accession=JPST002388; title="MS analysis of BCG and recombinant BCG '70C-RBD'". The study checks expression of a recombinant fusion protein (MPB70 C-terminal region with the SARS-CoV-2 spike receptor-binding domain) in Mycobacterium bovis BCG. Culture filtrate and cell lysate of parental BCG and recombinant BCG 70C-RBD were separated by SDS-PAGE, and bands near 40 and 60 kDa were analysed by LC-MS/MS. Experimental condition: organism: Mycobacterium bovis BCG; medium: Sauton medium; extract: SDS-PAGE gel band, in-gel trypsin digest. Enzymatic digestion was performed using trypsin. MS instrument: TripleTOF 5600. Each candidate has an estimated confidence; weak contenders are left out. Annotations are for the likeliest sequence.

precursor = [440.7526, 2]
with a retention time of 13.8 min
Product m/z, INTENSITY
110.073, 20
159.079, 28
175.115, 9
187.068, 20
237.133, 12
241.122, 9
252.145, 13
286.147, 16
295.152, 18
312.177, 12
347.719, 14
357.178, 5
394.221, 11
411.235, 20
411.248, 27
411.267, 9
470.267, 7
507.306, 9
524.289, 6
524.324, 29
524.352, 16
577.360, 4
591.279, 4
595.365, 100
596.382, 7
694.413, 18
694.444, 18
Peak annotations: 110.073 -> imm. H | 159.079 -> a2 | 187.068 -> b2 | 237.133 -> internal VH | 295.152 -> y2-NH3 | 312.177 -> y2 | 347.719 -> y6²⁺ | 357.178 -> b4 | 394.221 -> y3-NH3 | 411.248 -> y3 | 470.267 -> b5 | 507.306 -> y4-NH3 | 524.324 -> y4 | 595.365 -> y5 | 694.444 -> y6
Leading candidate: DAVALVHR 0.99
Formula: C38H65N13O11; Monoisotopic mass: 879.4926 Da; Matched intensity: 72%; Measured neutral mass: 879.491 Da; Order not fixed by the main ion series: D1-A2, H7-R8